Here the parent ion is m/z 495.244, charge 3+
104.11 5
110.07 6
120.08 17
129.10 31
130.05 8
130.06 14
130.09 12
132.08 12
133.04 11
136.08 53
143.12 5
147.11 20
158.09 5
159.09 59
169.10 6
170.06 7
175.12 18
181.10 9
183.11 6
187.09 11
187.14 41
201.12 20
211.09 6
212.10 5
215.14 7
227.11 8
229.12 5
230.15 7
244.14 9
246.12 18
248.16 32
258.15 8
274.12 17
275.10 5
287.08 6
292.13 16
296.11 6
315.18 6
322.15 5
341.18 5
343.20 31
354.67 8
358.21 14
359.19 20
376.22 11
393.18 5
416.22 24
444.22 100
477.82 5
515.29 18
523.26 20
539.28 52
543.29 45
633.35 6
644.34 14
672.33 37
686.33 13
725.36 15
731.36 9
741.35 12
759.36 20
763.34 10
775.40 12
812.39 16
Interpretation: no reliable match
Neutral mass: 1482.710 Da

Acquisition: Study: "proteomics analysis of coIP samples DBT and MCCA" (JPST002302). The biological source of the sample is Mus musculus. Sample conditions: treatment: anti-MCCA antibody pull-down. Proteolytic enzyme: trypsin. Peptides were fragmented with HCD and the spectra were recorded on Q Exactive.